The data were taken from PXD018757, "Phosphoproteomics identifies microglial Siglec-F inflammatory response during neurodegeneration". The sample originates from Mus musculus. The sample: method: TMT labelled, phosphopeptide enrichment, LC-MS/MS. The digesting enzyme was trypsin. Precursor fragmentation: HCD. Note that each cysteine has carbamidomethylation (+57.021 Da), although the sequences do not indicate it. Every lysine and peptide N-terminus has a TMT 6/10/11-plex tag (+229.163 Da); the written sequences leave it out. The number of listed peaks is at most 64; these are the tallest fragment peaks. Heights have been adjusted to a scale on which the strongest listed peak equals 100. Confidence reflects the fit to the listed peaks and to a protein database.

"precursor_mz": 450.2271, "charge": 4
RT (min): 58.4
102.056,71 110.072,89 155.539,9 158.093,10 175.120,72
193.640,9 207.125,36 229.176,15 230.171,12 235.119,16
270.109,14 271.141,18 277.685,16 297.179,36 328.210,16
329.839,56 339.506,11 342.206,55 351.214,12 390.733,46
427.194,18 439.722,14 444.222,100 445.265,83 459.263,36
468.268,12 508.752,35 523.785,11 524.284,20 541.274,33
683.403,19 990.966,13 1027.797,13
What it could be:
1) RVS[Phospho]EPHELPPGDR | very high
Modified residues: phosphorylation on S3; Precursor mass error: +1.1 ppm; Bond coverage: 5 of 12; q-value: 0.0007; Source protein: Leucine-rich repeat-containing protein 7 (Lrrc7, Q80TE7); Residues: 1130-1142; Taxon: Mus musculus; Precursor neutral mass: 1796.879 Da; Residues the ladder does not order: V2-P5, H6-L8, P10-D12
Fragment matches: imm(E) at 102.06, imm(H) at 110.07, y(1)-NH3 at 158.09, y(1) at 175.12, b(1)++ at 193.64, internal PH-CO at 207.13, whole tag at 230.17, internal PH at 235.12, internal PGD at 270.11, y(5)++ at 271.14, b(3)-H3PO4++ at 277.69, b(4)-H3PO4++ at 342.21, b(5)-H3PO4++ at 390.73, y(4)-NH3 at 427.19, b(5)++ at 439.72, y(4) at 444.22, b(6)-H3PO4++ at 459.26, b(7)-H3PO4++ at 523.79, y(5) at 541.27, b(4)-H3PO4 at 683.40